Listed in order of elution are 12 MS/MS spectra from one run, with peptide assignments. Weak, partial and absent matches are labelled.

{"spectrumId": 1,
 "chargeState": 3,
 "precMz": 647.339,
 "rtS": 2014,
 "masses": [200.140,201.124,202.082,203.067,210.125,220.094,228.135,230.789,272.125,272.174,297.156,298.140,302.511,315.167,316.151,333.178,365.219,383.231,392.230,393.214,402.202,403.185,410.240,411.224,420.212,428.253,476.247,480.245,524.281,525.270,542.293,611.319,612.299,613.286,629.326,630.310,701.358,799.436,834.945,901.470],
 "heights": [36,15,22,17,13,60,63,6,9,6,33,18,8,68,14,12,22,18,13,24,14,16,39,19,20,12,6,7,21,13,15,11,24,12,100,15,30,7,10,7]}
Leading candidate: GDVAFVK(+57.02)HQTVPQNTGGK
Match confidence: 0.20
Competing matches: GDVAFVKH(+57.02)QTVPQNTGGK - 0.20
Too few site-determining ions to place the modification firmly.
Precursor neutral mass: 1938.995 Da
What each peak is (first sequence): {"y5": 476.247, "y7": 701.358, "y9": 901.470, "y15 2+": 834.945, "b3": 272.125, "b11-H2O 2+": 611.319}

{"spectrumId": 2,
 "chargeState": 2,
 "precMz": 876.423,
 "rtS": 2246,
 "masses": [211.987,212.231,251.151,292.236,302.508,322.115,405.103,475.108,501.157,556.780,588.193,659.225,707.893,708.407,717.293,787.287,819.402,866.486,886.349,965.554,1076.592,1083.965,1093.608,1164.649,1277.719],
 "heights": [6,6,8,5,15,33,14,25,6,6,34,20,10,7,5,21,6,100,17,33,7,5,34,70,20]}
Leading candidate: DC(+119.00)HLAQVPSHTVVAR
Match confidence: 0.40
Precursor neutral mass: 1750.831 Da
What each peak is: {"y8": 866.486, "y9": 965.554, "y10": 1093.608, "y11": 1164.649, "y12": 1277.719, "y13 2+": 707.893, "b3": 475.108, "b4": 588.193, "b5": 659.225, "b6": 787.287, "b7": 886.349, "y10-NH3": 1076.592, "int(HL)": 251.151}

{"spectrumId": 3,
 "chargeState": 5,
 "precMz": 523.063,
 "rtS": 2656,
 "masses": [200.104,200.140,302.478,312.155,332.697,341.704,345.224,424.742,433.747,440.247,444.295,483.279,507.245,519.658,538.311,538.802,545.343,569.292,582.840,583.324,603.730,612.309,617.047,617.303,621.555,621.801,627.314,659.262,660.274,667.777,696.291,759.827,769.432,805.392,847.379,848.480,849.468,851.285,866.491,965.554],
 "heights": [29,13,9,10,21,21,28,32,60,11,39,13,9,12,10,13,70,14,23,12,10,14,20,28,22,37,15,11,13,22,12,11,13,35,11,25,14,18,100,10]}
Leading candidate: KPVDEYKDC(+119.00)HLAQVPSHTVVAR
Match confidence: 0.80
Precursor neutral mass: 2610.279 Da
What each peak is: {"y3": 345.224, "y4": 444.295, "y5": 545.343, "y6 2+": 341.704, "y7": 769.432, "y8": 866.491, "y8 2+": 433.747, "y9": 965.554, "y9 2+": 483.279, "y16 3+": 627.314, "b4": 440.247, "b5": 569.292, "b10 2+": 667.777, "y6-H2O 2+": 332.697, "y8-H2O": 848.480, "y8-NH3": 849.468, "y8-H2O 2+": 424.742, "y10-H2O 2+": 538.311, "y10-NH3 2+": 538.802, "b10-NH3 2+": 659.262, "p-NH3 5+": 519.658, "int(AQ)": 200.104, "int(PVD)": 312.155}

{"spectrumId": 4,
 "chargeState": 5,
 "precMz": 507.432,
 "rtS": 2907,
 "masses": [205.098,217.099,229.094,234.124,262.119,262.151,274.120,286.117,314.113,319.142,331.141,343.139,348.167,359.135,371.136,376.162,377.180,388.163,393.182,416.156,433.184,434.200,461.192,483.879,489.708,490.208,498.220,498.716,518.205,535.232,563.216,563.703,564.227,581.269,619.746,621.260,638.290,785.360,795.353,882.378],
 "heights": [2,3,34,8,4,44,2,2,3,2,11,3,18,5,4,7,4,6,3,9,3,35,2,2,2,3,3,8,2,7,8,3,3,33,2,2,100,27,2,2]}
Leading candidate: QEM(+15.99)QEVQSSRSGRGGNFGFGDSR via the M+1 peak
Match confidence: 0.65
Competing matches: QEM(+15.99)QEVQSSRSGRGGN(+0.98)FGFGDSR - 0.15
Deamidation and a 13C precursor both add about 1 Da.
Precursor neutral mass: 2532.124 Da (M+1 peak)
What each peak is (first sequence): {"y2": 262.151, "y3": 377.180, "y4": 434.200, "y5": 581.269, "y6": 638.290, "y7": 785.360, "y7 2+": 393.182, "y6-NH3": 621.260, "y8-NH3": 882.378, "y10-H2O 2+": 498.220, "y10-NH3 2+": 498.716, "int(FG)": 205.098, "int(GGN)": 229.094, "int(NF-CO)": 234.124, "int(NF)": 262.119, "int(GNF)": 319.142, "int(GGNF)": 376.162}

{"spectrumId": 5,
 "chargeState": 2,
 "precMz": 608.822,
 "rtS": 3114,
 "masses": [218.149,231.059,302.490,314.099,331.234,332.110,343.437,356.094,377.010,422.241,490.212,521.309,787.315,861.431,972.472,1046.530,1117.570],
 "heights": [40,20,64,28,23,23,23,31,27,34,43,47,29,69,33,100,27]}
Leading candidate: VAGQD(-18.01)GSVVQFK
Match confidence: 0.25
Competing matches: VAGQDGS(-18.01)VVQFK - 0.10
Too few site-determining ions to place the modification firmly.
Precursor neutral mass: 1215.629 Da
What each peak is (first sequence): {"y3": 422.241, "y4": 521.309, "y10": 1046.530, "y11": 1117.570, "y9-NH3": 972.472}

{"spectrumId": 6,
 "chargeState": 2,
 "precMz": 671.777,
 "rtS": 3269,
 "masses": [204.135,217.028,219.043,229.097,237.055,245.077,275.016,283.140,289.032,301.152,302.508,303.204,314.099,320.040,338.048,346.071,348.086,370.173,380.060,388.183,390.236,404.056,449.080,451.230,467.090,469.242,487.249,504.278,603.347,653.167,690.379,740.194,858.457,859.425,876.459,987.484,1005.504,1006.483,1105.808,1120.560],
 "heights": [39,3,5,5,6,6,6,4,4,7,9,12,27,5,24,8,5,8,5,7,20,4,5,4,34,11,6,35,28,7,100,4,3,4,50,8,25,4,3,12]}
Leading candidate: C(+119.00)DEWSVNSVGK
Match confidence: 0.85
PTMs: cysteinylation on C1
Formula: C54H83N15O21S2
Bonds covered: 8 of 10
Precursor neutral mass: 1341.539 Da
What each peak is: {"y2": 204.135, "y3": 303.204, "y4": 390.236, "y5": 504.278, "y6": 603.347, "y7": 690.379, "y8": 876.459, "y9": 1005.504, "b2": 338.048, "b3": 467.090, "b4": 653.167, "y5-NH3": 487.249, "y8-NH3": 859.425, "y9-H2O": 987.484, "b2-H2O": 320.040, "b3-H2O": 449.080, "int(DE)": 245.077, "int(SVN-H2O)": 283.140, "int(SVN)": 301.152, "int(SVNS)": 388.183}

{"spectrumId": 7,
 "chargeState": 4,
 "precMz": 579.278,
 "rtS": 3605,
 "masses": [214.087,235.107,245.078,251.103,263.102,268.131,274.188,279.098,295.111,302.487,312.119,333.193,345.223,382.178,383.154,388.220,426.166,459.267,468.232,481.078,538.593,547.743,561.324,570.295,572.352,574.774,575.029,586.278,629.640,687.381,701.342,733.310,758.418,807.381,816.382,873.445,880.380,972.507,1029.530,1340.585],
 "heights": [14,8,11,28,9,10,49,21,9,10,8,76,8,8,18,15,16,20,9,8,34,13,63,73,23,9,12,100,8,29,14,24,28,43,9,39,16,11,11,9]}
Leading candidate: no reliable match
Precursor neutral mass: 2313.083 Da

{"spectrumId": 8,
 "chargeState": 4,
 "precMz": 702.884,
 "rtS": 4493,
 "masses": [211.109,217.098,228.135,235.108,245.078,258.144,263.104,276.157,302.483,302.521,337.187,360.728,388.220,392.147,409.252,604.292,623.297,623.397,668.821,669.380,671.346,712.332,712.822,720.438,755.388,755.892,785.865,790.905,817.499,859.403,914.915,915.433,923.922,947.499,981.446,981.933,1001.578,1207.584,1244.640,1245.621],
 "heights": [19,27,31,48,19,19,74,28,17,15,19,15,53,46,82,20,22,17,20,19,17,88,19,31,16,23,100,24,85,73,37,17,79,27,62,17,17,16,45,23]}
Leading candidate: VQPGENSVLHLPEAPPAAP(+15.99)APPPPKPGK
Match confidence: 0.35
Precursor neutral mass: 2807.507 Da
What each peak is: {"y6": 623.397, "y7": 720.438, "y7 2+": 360.728, "y8": 817.499, "y8 2+": 409.252, "y10": 1001.578, "y14 2+": 669.380, "b2": 228.135, "b7": 712.332, "b2-NH3": 211.109, "int(APPA)": 337.187}

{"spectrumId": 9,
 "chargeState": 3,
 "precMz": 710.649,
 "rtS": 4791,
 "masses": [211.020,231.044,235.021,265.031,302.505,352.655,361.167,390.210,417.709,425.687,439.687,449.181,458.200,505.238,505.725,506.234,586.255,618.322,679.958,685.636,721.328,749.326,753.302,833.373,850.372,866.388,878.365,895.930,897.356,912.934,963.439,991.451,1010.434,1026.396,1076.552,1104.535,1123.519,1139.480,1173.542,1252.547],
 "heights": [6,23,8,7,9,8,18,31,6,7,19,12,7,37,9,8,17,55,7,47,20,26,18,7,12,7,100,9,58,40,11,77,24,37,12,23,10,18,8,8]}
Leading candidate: ADRDQYELLC(+305.07)LDNTR
Match confidence: 0.90
PTMs: glutathionylation on C10
Formula: C85H136N26O34S2
Bonds covered: 9 of 14
Precursor neutral mass: 2128.925 Da
What each peak is: {"y3": 390.210, "y4": 505.238, "y5": 618.322, "y6": 1026.396, "y7": 1139.480, "b4": 458.200, "b5": 586.255, "b6": 749.326, "b7": 878.365, "b7 2+": 439.687, "b8": 991.451, "b9": 1104.535, "y13-H2O 2+": 963.439, "a6": 721.328, "a7": 850.372}

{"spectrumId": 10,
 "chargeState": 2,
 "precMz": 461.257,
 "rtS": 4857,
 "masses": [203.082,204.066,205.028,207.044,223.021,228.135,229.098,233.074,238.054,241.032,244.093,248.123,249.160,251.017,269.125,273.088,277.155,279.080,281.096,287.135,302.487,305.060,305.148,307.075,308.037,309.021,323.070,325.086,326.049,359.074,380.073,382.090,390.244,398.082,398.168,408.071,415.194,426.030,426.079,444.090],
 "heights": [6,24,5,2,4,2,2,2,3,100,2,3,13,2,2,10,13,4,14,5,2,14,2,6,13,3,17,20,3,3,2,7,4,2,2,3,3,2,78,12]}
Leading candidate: LYLVQGTQ
Match confidence: 0.30
Precursor neutral mass: 920.499 Da
What each peak is: {"y2": 248.123, "y3": 305.148, "b2": 277.155, "b3": 390.244, "y3-H2O": 287.135, "y4-H2O": 415.194, "a2": 249.160}

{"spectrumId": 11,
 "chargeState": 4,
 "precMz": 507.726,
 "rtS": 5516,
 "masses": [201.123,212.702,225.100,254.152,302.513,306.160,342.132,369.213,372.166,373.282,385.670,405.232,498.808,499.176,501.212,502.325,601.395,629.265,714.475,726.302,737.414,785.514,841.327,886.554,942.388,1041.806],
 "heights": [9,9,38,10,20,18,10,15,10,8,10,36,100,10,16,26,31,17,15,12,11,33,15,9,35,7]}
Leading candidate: SHFEQWGTLTDC(+119.00)VVMR
Match confidence: 0.85
PTMs: cysteinylation on C12
Formula: C86H130N24O27S3
Bonds covered: 9 of 15
Precursor neutral mass: 2026.875 Da
What each peak is: {"y2": 306.160, "y3": 405.232, "y5": 726.302, "y6": 841.327, "y7": 942.388, "b2": 225.100, "b3": 372.166, "b4": 501.212, "b5": 629.265}

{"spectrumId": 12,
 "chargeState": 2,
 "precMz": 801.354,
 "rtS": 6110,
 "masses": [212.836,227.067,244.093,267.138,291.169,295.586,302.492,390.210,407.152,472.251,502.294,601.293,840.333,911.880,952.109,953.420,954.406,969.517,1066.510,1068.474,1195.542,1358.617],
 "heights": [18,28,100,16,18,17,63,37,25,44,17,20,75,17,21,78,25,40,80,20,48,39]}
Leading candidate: DQYELLC(+119.00)LDNTR
Match confidence: 0.85
PTMs: cysteinylation on C7
Formula: C65H104N18O25S2
Bonds covered: 6 of 11
Precursor neutral mass: 1600.693 Da
What each peak is: {"y3": 390.210, "y6": 840.333, "y7": 953.420, "y8": 1066.510, "y9": 1195.542, "y10": 1358.617, "b2": 244.093, "b3": 407.152, "y5-NH3": 601.293, "b2-NH3": 227.067}

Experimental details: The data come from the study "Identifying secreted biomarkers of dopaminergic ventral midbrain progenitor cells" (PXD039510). Sample origin: Homo sapiens. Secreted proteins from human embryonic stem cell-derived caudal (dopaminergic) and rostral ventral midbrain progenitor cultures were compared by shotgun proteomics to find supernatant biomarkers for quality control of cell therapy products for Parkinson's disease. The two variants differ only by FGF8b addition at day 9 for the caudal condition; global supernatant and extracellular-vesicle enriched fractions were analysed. Sample conditions: method: label-free LC-MS/MS, Q Exactive HF-X. Protease used: trypsin. For these spectra the fragmentation method was HCD.